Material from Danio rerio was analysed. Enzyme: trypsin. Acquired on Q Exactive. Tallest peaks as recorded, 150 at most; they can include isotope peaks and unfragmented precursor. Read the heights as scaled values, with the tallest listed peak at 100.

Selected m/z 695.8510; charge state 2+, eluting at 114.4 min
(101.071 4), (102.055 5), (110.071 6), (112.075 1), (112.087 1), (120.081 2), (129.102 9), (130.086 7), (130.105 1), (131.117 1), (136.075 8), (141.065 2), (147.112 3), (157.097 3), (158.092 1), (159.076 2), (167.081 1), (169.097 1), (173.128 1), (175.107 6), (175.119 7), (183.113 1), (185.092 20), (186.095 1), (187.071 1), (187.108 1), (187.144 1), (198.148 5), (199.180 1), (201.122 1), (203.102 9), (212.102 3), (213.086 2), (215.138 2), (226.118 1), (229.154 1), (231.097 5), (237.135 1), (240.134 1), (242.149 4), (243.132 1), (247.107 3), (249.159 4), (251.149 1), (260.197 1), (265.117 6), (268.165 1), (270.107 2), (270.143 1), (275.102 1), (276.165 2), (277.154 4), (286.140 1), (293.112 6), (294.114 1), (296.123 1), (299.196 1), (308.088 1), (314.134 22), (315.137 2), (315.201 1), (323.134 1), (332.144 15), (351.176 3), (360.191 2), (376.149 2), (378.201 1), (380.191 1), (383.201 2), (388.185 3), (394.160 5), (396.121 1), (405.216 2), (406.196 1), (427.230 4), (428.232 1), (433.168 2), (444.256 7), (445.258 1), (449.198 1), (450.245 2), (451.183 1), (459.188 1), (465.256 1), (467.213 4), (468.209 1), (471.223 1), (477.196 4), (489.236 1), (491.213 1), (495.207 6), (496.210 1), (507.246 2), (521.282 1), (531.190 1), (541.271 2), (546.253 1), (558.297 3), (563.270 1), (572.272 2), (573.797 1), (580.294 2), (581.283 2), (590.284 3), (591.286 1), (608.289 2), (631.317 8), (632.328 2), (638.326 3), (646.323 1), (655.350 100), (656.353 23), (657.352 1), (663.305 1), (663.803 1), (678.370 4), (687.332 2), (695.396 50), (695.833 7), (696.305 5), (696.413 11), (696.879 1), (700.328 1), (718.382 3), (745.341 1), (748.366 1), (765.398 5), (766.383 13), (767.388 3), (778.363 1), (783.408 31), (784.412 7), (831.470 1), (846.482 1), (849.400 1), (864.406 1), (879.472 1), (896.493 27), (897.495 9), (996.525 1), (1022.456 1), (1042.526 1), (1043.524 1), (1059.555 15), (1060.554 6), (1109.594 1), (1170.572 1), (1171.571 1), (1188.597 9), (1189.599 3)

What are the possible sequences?
TTEYLQPNPATR (very strong, 99%)

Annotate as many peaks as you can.
655.350 y6
783.408 y7
896.493 y8
656.353 y6 isotope
314.134 b3-H2O
185.092 b2-H2O
1059.555 y9
332.144 b3
766.383 y7-NH3
203.102 b2
1188.597 y10
897.495 y8 isotope
136.075 imm(Y)
444.256 y4
784.412 y7 isotope
175.119 y1
175.107 a2
293.112 internal-EY
495.207 b4
1060.554 y9 isotope
265.117 internal-EY-CO
765.398 y7-H2O
102.055 imm(E)
231.097 internal-TE
394.160 internal-TEY
427.230 y4-NH3
101.071 imm(Q)
277.154 internal-YL
249.159 internal-YL-CO
477.196 b4-H2O
242.149 internal-LQ
467.213 a4
638.326 y6-NH3
1189.599 y10 isotope
590.284 b5-H2O
388.185 internal-EYL-H2O
767.388 y7-NH3 isotope
558.297 y5
212.102 internal-PN
383.201 y7-H2O 2+
213.086 internal-TE-H2O
580.294 a5
608.289 b5
541.271 y5-NH3
276.165 y2
507.246 internal-TEYL
376.149 internal-TEY-H2O
315.137 b3-H2O isotope
687.332 prec-NH3 2+
657.352 y6 2nd isotope
406.196 internal-EYL
879.472 y8-NH3
186.095 b2-H2O isotope
496.210 b4 isotope
591.286 b5-H2O isotope
1171.571 y10-NH3
158.092 y1-NH3
270.143 internal-PAT
112.087 imm(R-NH3)
1042.526 y9-NH3
380.191 internal-PNPA
169.097 internal-PA
1043.524 y9-NH3 isotope
275.102 internal-EY-H2O
226.118 internal-QP
294.114 internal-EY isotope
445.258 y4 isotope
428.232 y4-NH3 isotope

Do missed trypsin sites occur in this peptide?
Missed sites: 0.

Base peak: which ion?
The peak at m/z 655.350 is assigned to y6, which represents the last 6 residues (PNPATR), charge 1+.